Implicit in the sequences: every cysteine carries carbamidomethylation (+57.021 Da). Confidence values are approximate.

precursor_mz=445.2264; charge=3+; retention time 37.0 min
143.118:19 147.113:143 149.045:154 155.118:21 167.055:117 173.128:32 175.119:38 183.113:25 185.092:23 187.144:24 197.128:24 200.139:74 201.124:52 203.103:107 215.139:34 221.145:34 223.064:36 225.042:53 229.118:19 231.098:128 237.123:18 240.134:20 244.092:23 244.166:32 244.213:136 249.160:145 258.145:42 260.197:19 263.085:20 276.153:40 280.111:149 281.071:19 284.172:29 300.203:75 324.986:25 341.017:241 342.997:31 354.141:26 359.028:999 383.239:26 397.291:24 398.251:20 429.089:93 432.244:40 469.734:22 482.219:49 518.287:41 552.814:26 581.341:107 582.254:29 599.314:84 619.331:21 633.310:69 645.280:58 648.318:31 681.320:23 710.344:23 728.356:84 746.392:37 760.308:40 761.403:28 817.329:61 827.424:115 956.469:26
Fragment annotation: 147.113 [y1], 249.160 [a2], 383.239 [y3], 469.734 [y8-H2O++], 599.314 [y5], 710.344 [y6-H2O], 728.356 [y6], 827.424 [y7], 956.469 [y8]
Possible peptides: {"YLTEVESEHVK": "99%"}
Mass error: +0.9 ppm | Explained intensity: 15% | Backbone bonds with an ion: 6 of 10 | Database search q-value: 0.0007 | Protein match: RNA polymerase subunit Rpb5, putative (EHI_142090, C4LW54) | Location: 85-95 | Species: Entamoeba histolytica | Residues whose order the peaks leave open: Y1-T3, S7-E8, H9-V10

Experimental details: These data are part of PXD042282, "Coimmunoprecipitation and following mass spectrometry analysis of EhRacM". The sample analysed here came from Entamoeba histolytica HM-1:IMSS. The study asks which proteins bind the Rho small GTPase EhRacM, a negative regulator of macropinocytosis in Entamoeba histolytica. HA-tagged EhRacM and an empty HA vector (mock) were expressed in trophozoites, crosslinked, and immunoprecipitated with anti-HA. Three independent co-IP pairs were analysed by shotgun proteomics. Experimental condition: strain: HM-1:IMSS; material: trophozoites; genotype: empty vector (pEhEx-HA mock); treatment: DSP crosslinking; medium: BIS medium; extract: anti-HA co-immunoprecipitation eluate. Protease for the digest: trypsin. Measured on Orbitrap Fusion Lumos.